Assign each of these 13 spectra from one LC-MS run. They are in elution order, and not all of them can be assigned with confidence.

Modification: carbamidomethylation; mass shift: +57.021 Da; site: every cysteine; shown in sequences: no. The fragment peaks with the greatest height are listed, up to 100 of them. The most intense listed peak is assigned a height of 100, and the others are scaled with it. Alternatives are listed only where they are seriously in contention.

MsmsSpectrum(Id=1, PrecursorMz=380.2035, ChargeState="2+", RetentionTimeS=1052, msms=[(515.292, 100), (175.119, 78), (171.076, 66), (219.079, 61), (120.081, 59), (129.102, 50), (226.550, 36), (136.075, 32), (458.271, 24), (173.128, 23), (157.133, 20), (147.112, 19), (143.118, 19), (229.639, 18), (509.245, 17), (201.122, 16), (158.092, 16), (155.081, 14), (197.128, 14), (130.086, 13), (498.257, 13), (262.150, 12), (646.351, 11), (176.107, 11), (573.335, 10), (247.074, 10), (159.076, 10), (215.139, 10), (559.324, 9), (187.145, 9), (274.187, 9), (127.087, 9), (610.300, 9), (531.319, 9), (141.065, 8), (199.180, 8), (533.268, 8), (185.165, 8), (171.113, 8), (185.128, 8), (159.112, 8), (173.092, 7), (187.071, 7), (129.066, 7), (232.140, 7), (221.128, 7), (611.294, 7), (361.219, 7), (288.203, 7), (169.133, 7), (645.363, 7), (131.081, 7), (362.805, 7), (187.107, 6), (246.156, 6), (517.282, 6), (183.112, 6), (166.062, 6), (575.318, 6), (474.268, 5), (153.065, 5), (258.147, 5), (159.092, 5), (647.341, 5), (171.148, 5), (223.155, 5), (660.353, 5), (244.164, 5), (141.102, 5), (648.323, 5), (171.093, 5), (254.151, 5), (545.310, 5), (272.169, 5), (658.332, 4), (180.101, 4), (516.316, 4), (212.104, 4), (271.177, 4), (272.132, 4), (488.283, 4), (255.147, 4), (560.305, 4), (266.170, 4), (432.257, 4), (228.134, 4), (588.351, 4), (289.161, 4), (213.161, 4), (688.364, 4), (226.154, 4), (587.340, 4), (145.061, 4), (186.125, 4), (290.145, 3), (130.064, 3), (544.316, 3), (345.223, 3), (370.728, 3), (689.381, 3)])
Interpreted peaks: none
Peptide: unidentified
Observed mass: 758.392 Da

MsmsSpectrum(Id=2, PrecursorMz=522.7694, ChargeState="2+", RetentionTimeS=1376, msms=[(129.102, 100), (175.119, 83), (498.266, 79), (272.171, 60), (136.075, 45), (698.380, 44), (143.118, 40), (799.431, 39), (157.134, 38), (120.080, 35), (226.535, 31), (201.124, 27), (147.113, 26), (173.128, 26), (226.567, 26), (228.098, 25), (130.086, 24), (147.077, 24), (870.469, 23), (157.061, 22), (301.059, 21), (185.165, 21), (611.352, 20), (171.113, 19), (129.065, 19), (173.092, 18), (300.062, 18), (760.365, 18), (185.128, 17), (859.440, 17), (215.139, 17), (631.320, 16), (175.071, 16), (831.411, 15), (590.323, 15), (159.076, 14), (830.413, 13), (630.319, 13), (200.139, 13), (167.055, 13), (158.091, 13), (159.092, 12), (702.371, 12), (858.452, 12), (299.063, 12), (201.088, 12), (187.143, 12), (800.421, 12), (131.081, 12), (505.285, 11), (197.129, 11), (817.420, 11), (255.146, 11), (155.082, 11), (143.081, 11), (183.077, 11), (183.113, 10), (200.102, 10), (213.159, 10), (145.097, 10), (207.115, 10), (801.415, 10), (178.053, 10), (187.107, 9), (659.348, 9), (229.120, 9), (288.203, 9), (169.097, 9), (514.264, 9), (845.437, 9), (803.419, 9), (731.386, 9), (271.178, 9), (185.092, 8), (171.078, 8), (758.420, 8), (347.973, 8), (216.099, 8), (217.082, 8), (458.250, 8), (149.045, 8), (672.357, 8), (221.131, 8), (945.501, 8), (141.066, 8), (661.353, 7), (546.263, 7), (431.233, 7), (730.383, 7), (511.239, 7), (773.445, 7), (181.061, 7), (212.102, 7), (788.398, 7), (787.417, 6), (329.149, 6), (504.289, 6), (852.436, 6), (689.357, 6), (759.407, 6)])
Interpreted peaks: 175.119 is y1, 498.266 is y4, 272.171 is y2, 698.380 is y6, 799.431 is y7, 228.098 is b3-H2O, 147.077 is a2, 870.469 is y8, 157.061 is b2-H2O, 611.352 is y5, 175.071 is b2, 158.091 is y1-NH3, 255.146 is y2-NH3, 329.149 is b4-H2O
Peptide: SSATSLPEPR
Confidence: 98%
Lower-ranked matches: none
Observed mass: 1043.524 Da

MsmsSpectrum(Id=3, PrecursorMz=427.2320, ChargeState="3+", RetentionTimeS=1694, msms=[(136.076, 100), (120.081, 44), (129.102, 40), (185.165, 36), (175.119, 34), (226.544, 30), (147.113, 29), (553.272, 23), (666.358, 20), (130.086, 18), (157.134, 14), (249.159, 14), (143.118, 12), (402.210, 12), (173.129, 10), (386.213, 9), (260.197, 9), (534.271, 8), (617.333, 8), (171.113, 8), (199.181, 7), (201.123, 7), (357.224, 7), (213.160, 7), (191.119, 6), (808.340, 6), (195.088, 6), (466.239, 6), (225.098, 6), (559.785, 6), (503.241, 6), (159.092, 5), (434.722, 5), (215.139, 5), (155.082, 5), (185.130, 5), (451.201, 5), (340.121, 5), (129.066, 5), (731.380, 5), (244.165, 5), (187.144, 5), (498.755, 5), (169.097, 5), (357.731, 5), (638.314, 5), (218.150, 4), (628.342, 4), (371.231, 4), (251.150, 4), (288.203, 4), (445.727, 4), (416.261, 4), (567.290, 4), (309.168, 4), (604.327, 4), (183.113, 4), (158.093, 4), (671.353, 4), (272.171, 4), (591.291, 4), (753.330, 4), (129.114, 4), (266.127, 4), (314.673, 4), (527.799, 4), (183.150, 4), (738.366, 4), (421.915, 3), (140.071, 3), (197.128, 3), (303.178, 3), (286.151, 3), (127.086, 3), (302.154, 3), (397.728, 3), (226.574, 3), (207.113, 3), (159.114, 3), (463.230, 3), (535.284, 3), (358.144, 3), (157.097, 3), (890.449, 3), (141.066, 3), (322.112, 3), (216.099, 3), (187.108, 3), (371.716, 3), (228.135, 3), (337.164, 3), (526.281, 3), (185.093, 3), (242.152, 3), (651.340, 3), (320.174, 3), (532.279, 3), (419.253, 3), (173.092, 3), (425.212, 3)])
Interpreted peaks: 129.102 is y1-H2O, 185.165 is a2, 147.113 is y1, 130.086 is y1-NH3, 260.197 is y2, 534.271 is y10++, 617.333 is y5, 213.160 is b2, 434.722 is y7++, 731.380 is y6, 498.755 is y9++, 371.231 is y3-H2O, 567.290 is b11++, 309.168 is y5++, 463.230 is y8++
Peptide: LVAAGHNPMEIK
Confidence: 95%
Lower-ranked matches: none
Observed mass: 1278.674 Da
Likely also present: YLDSHLSYQR/3 at m/z 427.88, with 175.119 is y1, 303.178 is y2, 466.239 is y3, 553.272 is y4, 666.358 is y5, 890.449 is y7

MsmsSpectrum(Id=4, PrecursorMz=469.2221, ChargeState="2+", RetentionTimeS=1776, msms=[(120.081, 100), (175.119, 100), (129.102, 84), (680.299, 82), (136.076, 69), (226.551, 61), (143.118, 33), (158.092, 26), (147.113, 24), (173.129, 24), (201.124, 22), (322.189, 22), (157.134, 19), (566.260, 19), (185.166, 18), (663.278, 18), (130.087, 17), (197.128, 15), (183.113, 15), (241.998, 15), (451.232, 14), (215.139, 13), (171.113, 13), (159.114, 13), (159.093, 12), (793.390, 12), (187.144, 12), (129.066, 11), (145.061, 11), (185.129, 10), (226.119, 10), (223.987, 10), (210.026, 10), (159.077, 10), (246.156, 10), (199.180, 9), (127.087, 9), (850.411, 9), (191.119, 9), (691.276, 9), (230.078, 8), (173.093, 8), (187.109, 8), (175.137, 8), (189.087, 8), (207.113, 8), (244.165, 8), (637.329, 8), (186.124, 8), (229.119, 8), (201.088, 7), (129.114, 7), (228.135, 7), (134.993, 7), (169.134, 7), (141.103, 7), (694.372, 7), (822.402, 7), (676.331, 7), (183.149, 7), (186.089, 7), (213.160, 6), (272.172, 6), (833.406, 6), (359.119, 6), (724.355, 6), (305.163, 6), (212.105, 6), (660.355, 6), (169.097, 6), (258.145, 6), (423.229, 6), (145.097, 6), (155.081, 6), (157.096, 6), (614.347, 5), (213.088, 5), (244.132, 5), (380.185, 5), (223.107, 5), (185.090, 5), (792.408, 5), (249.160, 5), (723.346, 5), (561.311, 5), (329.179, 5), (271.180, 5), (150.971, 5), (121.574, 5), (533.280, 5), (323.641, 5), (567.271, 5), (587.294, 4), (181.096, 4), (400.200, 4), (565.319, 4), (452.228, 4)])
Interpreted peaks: 120.081 is imm(F), 175.119 is y1, 680.299 is y5, 158.092 is y1-NH3, 322.189 is y2, 566.260 is y4, 663.278 is y5-NH3, 451.232 is y3, 793.390 is y6, 145.061 is b2, 850.411 is y7, 129.114 is imm(R), 359.119 is int. NDE, 305.163 is y2-NH3, 258.145 is b3
Peptide: SGINDEFR
Confidence: 98%
Lower-ranked matches: none
Observed mass: 936.430 Da

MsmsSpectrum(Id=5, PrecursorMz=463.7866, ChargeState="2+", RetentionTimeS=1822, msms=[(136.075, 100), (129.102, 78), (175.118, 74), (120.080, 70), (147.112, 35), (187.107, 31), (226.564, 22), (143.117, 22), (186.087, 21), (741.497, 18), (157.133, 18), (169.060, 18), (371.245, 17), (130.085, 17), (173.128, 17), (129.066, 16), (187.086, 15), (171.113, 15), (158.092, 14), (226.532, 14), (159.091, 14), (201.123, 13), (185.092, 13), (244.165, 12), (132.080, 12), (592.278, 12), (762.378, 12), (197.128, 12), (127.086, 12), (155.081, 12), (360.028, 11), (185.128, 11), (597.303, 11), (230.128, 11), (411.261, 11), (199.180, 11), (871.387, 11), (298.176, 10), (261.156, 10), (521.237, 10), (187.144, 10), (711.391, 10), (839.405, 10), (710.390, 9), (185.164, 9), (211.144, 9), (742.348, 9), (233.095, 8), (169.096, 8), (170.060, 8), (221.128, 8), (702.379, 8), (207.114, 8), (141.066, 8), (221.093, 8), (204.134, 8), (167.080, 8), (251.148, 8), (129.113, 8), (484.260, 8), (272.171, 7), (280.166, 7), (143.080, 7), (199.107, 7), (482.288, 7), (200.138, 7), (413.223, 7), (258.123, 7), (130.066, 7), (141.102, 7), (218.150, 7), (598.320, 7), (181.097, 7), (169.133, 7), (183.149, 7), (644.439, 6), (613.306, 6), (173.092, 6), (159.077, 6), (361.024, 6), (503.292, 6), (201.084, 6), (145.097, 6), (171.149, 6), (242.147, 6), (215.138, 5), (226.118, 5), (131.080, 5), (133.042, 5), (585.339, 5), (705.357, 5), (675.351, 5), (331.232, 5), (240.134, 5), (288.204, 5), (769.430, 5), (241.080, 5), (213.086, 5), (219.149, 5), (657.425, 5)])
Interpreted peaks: 129.102 is y1-H2O, 147.112 is y1, 186.087 is b2, 741.497 is y7, 169.060 is b2-NH3, 371.245 is y7++, 130.085 is y1-NH3, 158.092 is a2, 201.123 is y2-NH3, 200.138 is y2-H2O, 218.150 is y2, 644.439 is y6, 331.232 is y3
Peptide: GQPTVILAK
Confidence: 75%
Lower-ranked matches: none
Observed mass: 925.559 Da

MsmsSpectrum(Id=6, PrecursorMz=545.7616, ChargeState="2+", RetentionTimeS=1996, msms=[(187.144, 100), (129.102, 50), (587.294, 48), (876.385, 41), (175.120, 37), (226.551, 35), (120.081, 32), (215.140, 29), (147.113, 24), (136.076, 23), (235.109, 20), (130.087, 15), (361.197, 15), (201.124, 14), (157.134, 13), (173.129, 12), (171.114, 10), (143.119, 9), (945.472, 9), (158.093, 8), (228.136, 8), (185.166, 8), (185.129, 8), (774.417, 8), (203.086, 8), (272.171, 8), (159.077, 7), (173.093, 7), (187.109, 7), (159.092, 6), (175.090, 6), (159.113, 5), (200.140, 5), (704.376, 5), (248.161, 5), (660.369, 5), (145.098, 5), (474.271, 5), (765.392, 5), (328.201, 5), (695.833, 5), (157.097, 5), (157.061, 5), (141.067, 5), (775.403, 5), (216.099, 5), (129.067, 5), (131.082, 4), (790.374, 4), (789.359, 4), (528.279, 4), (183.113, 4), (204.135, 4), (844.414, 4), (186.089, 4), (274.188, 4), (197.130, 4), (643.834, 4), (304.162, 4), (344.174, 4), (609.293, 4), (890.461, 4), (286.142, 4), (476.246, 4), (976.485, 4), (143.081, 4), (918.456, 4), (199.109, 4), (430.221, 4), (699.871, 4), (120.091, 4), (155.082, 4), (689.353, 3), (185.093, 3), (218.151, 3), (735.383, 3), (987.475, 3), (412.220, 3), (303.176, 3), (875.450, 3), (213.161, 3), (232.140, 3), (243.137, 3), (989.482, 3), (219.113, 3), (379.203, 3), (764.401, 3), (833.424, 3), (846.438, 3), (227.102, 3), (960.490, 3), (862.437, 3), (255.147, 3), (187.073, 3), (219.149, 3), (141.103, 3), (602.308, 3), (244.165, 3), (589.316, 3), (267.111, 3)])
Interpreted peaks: 187.144 is a2, 587.294 is y4, 876.385 is y7, 175.120 is y1, 215.140 is b2, 361.197 is y2, 158.093 is y1-NH3, 159.092 is imm(W), 789.359 is y6, 197.130 is b2-H2O, 344.174 is y2-NH3, 989.482 is y8
Peptide: TLSSDPEWR
Confidence: 85%
Lower-ranked matches: none
Observed mass: 1089.509 Da

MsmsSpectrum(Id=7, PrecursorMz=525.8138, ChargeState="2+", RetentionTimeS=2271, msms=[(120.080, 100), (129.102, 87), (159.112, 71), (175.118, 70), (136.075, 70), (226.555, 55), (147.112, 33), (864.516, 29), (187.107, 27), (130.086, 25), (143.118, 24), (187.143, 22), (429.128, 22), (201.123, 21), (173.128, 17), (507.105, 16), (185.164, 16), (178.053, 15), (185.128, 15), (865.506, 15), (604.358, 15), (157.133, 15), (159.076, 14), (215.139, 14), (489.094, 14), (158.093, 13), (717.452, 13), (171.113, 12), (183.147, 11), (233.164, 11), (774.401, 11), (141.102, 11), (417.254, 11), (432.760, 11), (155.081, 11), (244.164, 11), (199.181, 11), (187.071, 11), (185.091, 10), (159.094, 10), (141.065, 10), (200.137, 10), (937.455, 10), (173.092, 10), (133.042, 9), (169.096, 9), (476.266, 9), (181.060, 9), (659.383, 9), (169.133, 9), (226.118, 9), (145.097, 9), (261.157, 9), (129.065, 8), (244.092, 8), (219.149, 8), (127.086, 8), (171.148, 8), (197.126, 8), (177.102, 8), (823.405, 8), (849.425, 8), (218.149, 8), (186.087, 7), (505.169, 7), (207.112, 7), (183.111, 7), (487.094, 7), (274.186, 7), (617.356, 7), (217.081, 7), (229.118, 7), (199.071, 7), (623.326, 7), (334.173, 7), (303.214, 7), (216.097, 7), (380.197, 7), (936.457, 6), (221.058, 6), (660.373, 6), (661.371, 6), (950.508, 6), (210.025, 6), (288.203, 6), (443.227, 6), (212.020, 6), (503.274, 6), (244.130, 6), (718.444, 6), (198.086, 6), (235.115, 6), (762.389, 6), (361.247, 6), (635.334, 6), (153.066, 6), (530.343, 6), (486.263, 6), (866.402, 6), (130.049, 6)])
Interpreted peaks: 120.080 is imm(F), 129.102 is y1-H2O, 159.112 is a2, 147.112 is y1, 864.516 is y7, 187.107 is b2, 130.086 is y1-NH3, 604.358 is y5, 717.452 is y6, 432.760 is y7++, 169.096 is b2-H2O, 476.266 is y4, 334.173 is b3, 361.247 is y3
Peptide: SVFLKDITK
Confidence: 90%
Lower-ranked matches: none
Observed mass: 1049.613 Da

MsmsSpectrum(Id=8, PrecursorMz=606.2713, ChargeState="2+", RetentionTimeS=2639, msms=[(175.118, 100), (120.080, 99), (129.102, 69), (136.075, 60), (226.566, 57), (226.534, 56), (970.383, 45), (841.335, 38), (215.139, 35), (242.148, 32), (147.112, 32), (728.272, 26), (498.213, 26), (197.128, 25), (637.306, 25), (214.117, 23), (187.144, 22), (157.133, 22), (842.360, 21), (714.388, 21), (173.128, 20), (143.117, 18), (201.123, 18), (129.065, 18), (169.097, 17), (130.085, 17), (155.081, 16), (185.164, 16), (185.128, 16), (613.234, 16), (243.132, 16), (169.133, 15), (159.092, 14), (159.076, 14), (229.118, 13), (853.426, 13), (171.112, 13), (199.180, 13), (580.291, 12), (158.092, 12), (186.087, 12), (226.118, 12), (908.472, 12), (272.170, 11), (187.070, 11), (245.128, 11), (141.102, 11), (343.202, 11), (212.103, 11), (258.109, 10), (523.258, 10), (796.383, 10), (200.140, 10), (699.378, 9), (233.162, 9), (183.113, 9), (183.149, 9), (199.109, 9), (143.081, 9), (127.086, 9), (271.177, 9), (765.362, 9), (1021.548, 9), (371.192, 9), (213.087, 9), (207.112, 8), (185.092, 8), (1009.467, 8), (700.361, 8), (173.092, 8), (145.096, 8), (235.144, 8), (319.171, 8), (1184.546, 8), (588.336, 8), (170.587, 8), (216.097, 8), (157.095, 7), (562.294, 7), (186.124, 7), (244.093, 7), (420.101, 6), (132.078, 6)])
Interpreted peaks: none
Peptide: no reliable match
Observed mass: 1210.528 Da

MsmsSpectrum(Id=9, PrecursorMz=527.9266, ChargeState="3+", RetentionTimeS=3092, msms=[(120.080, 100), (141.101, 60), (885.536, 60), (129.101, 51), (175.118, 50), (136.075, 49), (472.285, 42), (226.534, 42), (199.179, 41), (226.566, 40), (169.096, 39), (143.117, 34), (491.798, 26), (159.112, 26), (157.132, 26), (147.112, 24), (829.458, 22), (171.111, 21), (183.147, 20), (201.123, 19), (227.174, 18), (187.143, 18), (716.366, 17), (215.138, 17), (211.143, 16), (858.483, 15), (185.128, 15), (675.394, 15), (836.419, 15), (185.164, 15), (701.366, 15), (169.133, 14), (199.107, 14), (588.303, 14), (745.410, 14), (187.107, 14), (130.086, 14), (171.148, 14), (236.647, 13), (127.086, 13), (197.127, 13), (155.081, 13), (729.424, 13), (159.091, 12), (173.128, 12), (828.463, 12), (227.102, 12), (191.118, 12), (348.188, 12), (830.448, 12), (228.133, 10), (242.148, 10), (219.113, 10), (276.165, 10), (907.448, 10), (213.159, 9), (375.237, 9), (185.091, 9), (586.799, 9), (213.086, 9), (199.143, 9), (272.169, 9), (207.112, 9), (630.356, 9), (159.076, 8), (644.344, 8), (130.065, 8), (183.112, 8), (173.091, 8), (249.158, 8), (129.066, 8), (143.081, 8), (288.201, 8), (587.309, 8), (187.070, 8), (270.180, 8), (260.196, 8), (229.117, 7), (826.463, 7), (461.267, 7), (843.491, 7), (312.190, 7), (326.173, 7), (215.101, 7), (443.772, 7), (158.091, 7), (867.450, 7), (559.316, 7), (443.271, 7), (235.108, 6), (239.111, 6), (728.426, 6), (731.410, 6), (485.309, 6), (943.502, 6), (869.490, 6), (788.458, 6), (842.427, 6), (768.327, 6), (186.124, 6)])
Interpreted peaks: none
Peptide: no peptide assigned
Observed mass: 1580.758 Da

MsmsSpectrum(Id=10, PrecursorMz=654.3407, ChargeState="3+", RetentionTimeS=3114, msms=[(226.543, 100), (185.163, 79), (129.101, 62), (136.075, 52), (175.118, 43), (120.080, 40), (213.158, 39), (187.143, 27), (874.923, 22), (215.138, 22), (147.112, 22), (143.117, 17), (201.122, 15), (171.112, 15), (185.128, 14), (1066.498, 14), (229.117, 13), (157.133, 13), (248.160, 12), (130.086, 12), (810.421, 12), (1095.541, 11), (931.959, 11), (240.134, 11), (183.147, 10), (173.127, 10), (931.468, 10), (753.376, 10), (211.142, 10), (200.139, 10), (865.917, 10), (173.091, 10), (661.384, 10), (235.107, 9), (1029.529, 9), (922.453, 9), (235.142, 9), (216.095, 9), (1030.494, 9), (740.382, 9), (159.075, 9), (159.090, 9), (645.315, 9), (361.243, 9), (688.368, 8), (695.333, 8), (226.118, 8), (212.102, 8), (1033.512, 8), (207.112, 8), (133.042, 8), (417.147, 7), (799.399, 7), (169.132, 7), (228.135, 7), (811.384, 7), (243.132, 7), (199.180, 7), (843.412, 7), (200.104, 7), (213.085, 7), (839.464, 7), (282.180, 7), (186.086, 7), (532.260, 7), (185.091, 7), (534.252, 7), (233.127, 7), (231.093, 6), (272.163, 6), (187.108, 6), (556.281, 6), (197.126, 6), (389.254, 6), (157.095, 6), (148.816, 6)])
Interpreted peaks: 185.163 is a2, 129.101 is y1-H2O, 213.158 is b2, 874.923 is y16++, 147.112 is y1, 248.160 is y2, 130.086 is y1-NH3, 931.468 is y17++, 865.917 is y16-H2O++, 661.384 is y6, 922.453 is y17-H2O++, 361.243 is y3
Peptide: VLEDTEADKDAIQTAITK
Confidence: 90%
Lower-ranked matches: none
Observed mass: 1960.000 Da

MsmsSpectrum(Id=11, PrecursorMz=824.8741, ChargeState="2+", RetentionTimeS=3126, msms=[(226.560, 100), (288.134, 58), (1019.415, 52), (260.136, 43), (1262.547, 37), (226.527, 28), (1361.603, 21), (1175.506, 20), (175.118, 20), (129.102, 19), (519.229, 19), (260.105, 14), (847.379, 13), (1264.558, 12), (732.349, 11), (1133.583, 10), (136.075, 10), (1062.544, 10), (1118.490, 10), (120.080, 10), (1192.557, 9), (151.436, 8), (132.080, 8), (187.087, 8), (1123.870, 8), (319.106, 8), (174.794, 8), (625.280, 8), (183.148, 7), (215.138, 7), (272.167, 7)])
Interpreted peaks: none
Peptide: unknown
Observed mass: 1647.734 Da

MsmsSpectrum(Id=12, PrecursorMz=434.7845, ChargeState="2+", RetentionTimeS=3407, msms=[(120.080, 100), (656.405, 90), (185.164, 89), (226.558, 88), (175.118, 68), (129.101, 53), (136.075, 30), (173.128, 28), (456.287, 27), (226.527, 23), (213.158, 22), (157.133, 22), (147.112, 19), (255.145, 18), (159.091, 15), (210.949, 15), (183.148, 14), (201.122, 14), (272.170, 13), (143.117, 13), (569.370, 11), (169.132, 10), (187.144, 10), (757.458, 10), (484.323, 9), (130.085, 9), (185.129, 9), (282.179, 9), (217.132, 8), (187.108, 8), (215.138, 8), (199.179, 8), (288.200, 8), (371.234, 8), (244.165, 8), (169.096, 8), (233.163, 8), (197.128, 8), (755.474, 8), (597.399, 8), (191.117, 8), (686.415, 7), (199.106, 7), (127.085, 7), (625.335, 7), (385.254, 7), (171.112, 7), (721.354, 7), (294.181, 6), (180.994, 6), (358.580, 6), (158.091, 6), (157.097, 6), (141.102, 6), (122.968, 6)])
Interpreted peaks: 656.405 is y6, 185.164 is a2, 175.118 is y1, 456.287 is y4, 213.158 is b2, 255.145 is y2-NH3, 272.170 is y2, 569.370 is y5, 282.179 is b3-H2O, 755.474 is y7, 597.399 is b6, 385.254 is y3, 158.091 is y1-NH3
Peptide: LVSIALPR
Confidence: 98%
Lower-ranked matches: none
Observed mass: 867.554 Da

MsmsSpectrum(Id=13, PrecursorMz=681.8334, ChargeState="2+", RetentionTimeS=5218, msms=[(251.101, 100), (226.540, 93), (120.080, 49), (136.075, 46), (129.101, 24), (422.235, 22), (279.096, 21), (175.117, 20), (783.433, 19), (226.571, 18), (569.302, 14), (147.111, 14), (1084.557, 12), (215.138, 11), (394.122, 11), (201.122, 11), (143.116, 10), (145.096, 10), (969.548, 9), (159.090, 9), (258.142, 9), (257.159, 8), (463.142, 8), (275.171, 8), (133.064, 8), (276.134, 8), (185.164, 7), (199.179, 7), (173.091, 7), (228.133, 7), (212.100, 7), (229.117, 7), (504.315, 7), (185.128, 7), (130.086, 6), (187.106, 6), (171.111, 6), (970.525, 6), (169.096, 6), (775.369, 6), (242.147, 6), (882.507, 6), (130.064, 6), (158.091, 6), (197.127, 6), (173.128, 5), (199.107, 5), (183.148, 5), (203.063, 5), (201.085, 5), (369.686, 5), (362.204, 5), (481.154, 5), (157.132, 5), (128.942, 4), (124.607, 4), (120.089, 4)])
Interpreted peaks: 251.101 is a2, 120.080 is imm(F), 136.075 is imm(Y), 129.101 is y1-H2O, 422.235 is y3, 279.096 is b2, 147.111 is y1, 1084.557 is y9, 215.138 is int. TL, 394.122 is b3, 201.122 is int. VT, 143.116 is int. AV-CO, 969.548 is y8, 258.142 is y2-NH3, 257.159 is y2-H2O, 275.171 is y2, 276.134 is int. FQ, 130.086 is y1-NH3, 171.111 is int. AV, 197.127 is int. TL-H2O, 173.128 is int. VT-CO
Peptide: DYDAVTLYFQK
Confidence: 80%
Lower-ranked matches: none
Observed mass: 1361.652 Da

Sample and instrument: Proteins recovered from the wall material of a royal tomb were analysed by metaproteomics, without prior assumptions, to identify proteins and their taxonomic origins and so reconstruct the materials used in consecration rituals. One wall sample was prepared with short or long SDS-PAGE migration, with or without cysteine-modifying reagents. The peptides result from digestion with trypsin. Note that the instrument was Orbitrap Exploris 480.